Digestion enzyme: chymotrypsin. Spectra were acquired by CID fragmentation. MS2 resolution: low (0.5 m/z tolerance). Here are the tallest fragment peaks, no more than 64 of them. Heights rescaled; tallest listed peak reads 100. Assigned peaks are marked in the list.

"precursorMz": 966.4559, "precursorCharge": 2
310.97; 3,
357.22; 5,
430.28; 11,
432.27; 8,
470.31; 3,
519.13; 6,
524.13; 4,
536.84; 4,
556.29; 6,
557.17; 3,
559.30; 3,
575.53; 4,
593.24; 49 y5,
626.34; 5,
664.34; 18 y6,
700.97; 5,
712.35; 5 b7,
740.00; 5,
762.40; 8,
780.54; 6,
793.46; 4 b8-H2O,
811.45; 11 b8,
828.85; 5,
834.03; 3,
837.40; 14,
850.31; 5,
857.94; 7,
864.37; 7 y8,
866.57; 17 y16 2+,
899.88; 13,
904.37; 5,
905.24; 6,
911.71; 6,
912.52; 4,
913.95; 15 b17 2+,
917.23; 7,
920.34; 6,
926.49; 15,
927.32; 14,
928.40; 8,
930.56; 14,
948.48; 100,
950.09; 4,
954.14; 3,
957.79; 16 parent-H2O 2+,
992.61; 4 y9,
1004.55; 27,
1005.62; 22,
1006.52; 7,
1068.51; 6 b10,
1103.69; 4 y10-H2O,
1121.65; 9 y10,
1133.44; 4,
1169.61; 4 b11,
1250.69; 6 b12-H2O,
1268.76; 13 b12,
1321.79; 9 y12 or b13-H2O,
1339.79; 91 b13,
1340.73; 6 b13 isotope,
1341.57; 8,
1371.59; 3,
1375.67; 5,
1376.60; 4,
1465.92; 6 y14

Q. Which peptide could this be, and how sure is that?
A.
#1 VTHEGSTVEKTVAPTEC(cam)S | 99%